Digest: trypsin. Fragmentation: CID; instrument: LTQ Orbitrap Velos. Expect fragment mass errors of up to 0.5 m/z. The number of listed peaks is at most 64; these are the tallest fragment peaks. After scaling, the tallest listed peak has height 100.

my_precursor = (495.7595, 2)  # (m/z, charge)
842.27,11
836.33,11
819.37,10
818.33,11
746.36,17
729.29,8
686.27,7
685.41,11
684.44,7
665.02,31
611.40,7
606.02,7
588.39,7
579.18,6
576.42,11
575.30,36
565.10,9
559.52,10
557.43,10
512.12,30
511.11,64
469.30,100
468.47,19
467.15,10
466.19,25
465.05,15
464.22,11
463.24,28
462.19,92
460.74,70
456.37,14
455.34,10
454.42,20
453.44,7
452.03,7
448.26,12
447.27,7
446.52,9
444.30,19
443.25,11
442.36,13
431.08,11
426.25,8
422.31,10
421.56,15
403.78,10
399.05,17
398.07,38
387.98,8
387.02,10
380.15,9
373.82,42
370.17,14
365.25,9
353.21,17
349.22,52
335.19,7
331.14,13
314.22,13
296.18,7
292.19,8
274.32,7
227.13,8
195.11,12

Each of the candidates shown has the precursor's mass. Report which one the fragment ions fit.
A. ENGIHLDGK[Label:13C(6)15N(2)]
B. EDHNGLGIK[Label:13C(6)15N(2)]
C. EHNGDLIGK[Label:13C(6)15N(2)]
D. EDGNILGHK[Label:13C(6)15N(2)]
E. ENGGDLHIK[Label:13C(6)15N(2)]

Option D. b and y ion matches: 3 for A, 4 for B, 2 for C, 8 for D and 3 for E.

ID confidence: 99%
Interpreted peaks:
462.19,y4
511.11,b5-H2O
349.22,y3
373.82,y7 2+
398.07,b4-H2O
575.30,y5
463.24,y4 isotope
746.36,y7
331.14,y3-H2O
818.33,b8-H2O
576.42,y5 isotope
836.33,b8
227.13,b2-H2O
729.29,y7-NH3
292.19,y2